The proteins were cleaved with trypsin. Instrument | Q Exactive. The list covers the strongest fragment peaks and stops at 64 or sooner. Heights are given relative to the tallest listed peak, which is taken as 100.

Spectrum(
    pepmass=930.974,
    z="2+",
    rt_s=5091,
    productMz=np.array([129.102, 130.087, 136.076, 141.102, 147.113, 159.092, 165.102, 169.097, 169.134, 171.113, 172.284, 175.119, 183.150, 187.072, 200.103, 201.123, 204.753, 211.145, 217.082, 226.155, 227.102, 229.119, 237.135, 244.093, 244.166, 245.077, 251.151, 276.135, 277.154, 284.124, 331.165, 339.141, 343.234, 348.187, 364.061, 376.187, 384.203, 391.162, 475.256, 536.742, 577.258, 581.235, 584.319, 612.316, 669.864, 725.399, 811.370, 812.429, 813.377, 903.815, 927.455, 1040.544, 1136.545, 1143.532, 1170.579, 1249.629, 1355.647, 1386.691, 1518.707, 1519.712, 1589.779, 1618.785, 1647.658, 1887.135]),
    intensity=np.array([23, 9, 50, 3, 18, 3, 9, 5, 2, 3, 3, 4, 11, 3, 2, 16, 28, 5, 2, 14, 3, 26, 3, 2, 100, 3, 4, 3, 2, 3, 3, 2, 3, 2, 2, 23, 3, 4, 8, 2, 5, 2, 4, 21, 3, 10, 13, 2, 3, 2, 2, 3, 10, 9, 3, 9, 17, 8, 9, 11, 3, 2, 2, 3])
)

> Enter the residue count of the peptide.
Residues: 16.

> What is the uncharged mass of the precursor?
Mass (neutral) 1859.933 Da, computed as (m/z − 1.00728) × 2.

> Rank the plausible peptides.
DIFVHISDIEGEYVPK 99%

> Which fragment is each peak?
mz,ion
244.166,y2
136.076,immonium Y
229.119,b2
129.102,y1-H2O
376.187,b3
612.316,b5
147.113,y1
1355.647,b12
201.123,a2
226.155,y2-H2O
1519.712,b13 isotope
1136.545,y10
725.399,b6
1518.707,b13
130.087,y1-NH3
1249.629,y11
1386.691,y12
475.256,b4
251.151,int. HI
584.319,a5
187.072,int. EG
1040.544,b9
237.135,int. VH
343.234,y3
384.203,int. FVH
812.429,b7
927.455,b8

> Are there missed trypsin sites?
None were missed.

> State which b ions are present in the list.
b2, b3, b4, b5, b6, b7, b8, b9, b12 and b13.

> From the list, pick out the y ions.
y1, y2, y3, y10, y11 and y12.